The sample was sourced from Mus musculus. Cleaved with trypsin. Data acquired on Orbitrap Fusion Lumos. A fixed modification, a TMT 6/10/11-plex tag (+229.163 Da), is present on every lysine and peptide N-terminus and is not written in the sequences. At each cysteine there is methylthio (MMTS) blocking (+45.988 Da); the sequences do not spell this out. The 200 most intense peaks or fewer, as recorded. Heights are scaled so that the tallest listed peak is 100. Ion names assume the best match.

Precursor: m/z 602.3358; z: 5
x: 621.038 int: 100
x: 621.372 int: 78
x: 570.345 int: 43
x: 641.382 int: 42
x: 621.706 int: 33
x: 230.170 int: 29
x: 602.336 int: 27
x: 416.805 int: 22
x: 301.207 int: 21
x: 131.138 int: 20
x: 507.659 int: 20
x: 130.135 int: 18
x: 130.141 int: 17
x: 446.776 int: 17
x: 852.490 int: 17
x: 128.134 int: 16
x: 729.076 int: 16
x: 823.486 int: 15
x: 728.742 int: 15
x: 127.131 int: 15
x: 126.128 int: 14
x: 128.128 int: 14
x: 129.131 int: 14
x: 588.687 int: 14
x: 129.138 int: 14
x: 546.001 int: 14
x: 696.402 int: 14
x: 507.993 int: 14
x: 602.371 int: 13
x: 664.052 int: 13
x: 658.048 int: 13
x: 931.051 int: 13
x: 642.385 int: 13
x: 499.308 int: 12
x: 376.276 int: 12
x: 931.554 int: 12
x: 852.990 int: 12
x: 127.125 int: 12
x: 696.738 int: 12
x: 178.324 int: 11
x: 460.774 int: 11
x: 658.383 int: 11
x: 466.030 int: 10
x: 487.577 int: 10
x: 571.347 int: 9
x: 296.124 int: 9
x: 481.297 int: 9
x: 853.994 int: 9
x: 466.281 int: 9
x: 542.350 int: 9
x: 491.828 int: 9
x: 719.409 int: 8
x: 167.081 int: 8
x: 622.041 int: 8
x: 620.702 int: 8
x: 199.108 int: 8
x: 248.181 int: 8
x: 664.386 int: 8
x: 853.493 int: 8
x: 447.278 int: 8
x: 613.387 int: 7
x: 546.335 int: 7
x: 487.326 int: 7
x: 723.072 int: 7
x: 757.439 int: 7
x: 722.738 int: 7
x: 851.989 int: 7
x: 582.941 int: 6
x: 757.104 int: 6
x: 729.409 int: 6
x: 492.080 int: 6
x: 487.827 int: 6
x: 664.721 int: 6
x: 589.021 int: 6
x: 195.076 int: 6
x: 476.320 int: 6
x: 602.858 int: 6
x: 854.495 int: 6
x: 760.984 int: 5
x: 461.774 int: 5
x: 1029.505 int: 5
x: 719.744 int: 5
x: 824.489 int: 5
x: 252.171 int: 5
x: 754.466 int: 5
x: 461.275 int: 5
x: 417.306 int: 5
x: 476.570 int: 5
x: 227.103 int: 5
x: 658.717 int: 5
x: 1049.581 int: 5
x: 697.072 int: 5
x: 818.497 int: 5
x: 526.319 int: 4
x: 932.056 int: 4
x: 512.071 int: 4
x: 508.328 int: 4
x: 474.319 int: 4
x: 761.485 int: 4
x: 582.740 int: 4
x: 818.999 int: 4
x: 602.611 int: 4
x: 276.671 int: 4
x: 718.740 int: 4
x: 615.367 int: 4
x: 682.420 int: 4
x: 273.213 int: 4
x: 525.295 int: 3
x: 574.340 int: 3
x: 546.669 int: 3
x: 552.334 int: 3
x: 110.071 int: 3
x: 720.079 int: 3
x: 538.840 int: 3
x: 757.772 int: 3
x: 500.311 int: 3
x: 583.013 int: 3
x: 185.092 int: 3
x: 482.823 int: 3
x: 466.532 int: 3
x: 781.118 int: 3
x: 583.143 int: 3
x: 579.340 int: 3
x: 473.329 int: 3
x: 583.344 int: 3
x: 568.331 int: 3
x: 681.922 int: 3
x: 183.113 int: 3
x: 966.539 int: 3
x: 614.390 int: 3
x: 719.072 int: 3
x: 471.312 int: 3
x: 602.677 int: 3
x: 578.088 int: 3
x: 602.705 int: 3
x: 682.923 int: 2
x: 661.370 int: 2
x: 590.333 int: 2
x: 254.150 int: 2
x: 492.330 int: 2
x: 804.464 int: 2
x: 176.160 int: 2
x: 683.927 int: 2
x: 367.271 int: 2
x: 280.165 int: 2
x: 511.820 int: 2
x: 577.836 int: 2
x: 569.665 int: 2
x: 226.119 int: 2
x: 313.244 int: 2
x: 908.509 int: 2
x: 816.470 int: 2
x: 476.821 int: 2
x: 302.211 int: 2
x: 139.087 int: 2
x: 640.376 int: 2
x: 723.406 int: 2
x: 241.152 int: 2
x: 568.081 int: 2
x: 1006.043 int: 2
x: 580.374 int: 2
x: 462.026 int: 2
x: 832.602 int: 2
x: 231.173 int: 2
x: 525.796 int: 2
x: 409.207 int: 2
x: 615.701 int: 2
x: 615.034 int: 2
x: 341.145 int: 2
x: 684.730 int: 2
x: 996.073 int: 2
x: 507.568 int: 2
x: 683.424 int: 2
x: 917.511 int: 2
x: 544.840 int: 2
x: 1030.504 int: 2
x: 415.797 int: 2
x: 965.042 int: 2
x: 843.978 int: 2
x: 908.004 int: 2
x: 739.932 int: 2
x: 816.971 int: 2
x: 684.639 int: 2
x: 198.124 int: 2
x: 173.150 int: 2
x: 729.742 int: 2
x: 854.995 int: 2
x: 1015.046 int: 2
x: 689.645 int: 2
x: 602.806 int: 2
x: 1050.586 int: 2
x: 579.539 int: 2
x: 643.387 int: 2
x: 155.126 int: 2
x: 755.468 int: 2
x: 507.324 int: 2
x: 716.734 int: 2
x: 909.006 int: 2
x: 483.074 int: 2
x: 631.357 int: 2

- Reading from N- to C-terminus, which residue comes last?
  Lysine, symbol K.

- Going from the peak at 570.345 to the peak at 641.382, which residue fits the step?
  The step is 71.037; alanine (A) has residue mass 71.037 and matches it.

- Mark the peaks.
  y1: 376.28
y2^2+: 367.27
y3: 832.60
y3^2+: 416.81
y4^2+: 474.32
y5^2+: 538.84
y7^2+: 760.98
y7^3+: 507.66
y8^2+: 818.50
y8^3+: 546.00
y9^3+: 588.69
y10^2+: 931.05
y10^3+: 621.04
y11^3+: 664.05
y12^3+: 696.40
b1: 301.21
b3: 499.31
b4: 570.35
b5: 641.38
b6: 754.47
b3-H2O: 481.30
b4-H2O: 552.33
b7-H3PO4: 823.49
b9-H3PO4: 1049.58
b14-H3PO4^2+: 917.51
a1: 273.21
a3: 471.31
a4: 542.35
a5: 613.39
prec-H3PO4^5+: 582.74
prec^5+: 602.34
internal-PQ-CO: 198.12
internal-PT: 199.11
internal-PQ: 226.12
internal-PE: 227.10
internal-PQD: 341.15
internal-SKE: 574.34
whole tag: 230.17
reporter ion: 126.13
reporter ion: 127.13
reporter ion: 127.13
reporter ion: 128.13
reporter ion: 128.13
reporter ion: 129.13
reporter ion: 129.14
reporter ion: 130.14
reporter ion: 130.14
reporter ion: 131.14
whole tag M+1: 231.17
b1 M+1: 302.21
y3^2+ M+1: 417.31
b3 M+1: 500.31
y7^3+ M+1: 507.99
y7^3+ M+2: 508.33
y8^3+ M+1: 546.34
y8^3+ M+2: 546.67
b4 M+1: 571.35
prec-H3PO4^5+ M+1: 582.94
prec-H3PO4^5+ M+2: 583.14
prec-H3PO4^5+ M+3: 583.34
y9^3+ M+1: 589.02
a5 M+1: 614.39
y10^3+ M+1: 621.37
y10^3+ M+2: 621.71
y10^3+ M+3: 622.04
b5 M+1: 642.39
b5 M+2: 643.39
y11^3+ M+1: 664.39
y11^3+ M+2: 664.72
y12^3+ M+1: 696.74
y12^3+ M+2: 697.07
b6 M+1: 755.47
y7^2+ M+1: 761.49
y8^2+ M+1: 819.00
b7-H3PO4 M+1: 824.49
y10^2+ M+1: 931.55
y10^2+ M+2: 932.06
b9-H3PO4 M+1: 1050.59

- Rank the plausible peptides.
  APTAALS(ph)PEPQDSKEDVKK (prob. 99%)

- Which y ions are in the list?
  y1, y2, y3, y4, y5, y7, y8, y9, y10, y11 and y12.

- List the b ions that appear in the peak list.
  b1, b3, b4, b5 and b6.

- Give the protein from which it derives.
  Scaffold attachment factor B1 (Safb, D3YXK2), residues 360 to 378 (other genes whose proteins hold it: 2).